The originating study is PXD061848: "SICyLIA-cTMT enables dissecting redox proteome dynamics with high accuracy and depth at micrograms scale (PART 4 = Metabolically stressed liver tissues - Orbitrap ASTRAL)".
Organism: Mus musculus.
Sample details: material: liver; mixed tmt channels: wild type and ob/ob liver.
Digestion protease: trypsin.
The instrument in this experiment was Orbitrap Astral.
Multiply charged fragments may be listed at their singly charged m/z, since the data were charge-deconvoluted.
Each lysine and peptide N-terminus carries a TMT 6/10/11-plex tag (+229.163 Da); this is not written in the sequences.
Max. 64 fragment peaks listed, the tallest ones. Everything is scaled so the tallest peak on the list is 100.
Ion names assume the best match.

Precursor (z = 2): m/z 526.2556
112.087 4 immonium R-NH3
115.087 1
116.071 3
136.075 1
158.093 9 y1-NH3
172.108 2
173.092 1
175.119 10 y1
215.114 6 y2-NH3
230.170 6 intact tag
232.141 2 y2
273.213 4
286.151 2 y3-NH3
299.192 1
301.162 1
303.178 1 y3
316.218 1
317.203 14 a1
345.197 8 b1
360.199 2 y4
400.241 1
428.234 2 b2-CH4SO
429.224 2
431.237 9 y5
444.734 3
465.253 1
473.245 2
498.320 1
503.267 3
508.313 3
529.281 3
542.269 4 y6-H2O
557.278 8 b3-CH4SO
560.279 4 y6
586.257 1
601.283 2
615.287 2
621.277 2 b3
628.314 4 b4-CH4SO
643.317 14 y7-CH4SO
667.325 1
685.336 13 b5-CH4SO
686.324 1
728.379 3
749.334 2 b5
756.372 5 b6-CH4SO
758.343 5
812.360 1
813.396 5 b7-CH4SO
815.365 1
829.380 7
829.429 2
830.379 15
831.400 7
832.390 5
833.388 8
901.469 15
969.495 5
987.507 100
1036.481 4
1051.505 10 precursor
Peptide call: N(+0.98)M(+15.99)EAGAGR (prob. 0.99)
Chemical formula: C38[13C]4H71N12[15N]O16S | Monoisotopic mass: 1050.4967 Da | Precursor mass error: -0.0 ppm | Share of listed intensity explained: 39% | Bond coverage: 7 of 7 | Protein: Triokinase/FMN cyclase (Tkfc, Q8VC30) | Protein positions: 536-543 | Neutral mass: 1050.497 Da | Order not shown by the fragments: none